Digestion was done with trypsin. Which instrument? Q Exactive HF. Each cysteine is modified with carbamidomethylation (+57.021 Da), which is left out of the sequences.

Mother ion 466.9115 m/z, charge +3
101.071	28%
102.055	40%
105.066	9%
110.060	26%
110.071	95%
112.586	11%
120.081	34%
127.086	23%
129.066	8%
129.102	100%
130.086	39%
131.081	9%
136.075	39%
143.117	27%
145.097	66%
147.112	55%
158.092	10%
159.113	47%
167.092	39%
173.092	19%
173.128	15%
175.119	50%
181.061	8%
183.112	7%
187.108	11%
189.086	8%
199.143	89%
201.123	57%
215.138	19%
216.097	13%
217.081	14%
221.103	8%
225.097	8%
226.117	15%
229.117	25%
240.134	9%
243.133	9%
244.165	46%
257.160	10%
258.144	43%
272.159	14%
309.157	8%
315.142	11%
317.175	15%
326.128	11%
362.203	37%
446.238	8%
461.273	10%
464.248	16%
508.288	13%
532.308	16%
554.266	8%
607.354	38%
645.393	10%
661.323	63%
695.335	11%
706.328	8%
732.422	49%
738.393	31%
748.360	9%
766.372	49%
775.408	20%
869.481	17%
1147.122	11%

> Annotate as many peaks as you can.
- 147.112: y1
- 362.203: y3
- 461.273: y4
- 532.308: y5
- 645.393: y6
- 732.422: y7
- 869.481: y8
- 173.092: b2
- 129.102: y1-18
- 130.086: y1-17
- 257.160: y2-18
- 258.144: y2-17
- 145.097: a2
- 272.159: int SLA
- 101.071: immonium Q
- 102.055: immonium E
- 110.071: immonium H

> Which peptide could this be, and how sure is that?
ATDLEHSLAVSQK
Posterior probability: 0.99

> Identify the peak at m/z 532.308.
The peak at m/z 532.308 comes from y5, that is, the last 5 residues (AVSQK), charge 1+.

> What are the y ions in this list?
y1, y3, y4, y5, y6, y7 and y8.

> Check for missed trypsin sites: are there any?
There are none.